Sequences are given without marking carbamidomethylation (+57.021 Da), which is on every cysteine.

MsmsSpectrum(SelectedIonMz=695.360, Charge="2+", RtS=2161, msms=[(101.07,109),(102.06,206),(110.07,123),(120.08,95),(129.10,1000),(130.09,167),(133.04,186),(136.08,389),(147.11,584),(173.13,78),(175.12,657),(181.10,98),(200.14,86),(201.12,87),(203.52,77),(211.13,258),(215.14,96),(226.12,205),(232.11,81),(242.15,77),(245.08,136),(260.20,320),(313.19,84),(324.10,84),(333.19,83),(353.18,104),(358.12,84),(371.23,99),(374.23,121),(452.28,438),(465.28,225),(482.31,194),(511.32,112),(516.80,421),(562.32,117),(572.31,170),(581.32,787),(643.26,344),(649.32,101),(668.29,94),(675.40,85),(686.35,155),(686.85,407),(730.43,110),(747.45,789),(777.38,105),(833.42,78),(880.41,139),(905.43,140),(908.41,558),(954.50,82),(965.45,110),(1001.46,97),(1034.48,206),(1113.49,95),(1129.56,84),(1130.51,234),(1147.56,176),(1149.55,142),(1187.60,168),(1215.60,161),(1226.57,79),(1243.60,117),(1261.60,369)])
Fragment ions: 147.11 is y_1 | 260.20 is y_2 | 649.32 is y_5 | 777.38 is y_6 | 905.43 is y_7 | 1034.48 is y_8 | 1147.56 is y_9 | 1261.60 is y_10 | 1001.46 is b_8 | 1130.51 is b_9 | 1243.60 is b_10 | 129.10 is y_1-H2O | 130.09 is y_1-NH3 | 371.23 is y_3-H2O | 1129.56 is y_9-H2O | 226.12 is b_2-NH3 | 1113.49 is b_9-NH3 | 1226.57 is b_10-NH3 | 1215.60 is a_10 | 686.35 is precursor-H2O 2+ | 686.85 is precursor-NH3 2+ | 101.07 is Q immonium | 102.06 is E immonium
Hits:
  KNLEQQMEELK [90%]
Calculated mass: 1388.6970 Da | Intensity explained: 39% | Bond coverage: 9 of 10 | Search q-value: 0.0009 | Protein match: Myosin heavy chain, striated muscle-like isoform X1 (LOC116299520, A0A6P8IE54) | Position in protein: 1296-1306 | Precursor neutral mass: 1388.705 Da | Stretches of unproven order: M7-E8

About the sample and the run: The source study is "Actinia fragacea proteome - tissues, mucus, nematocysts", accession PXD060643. The sample was sourced from Actinia fragacea. The sample: material: nematocysts; extract: SDT buffer protein extract, trypsin digest. The protein sample was treated with trypsin for digestion. Recorded on Q Exactive HF.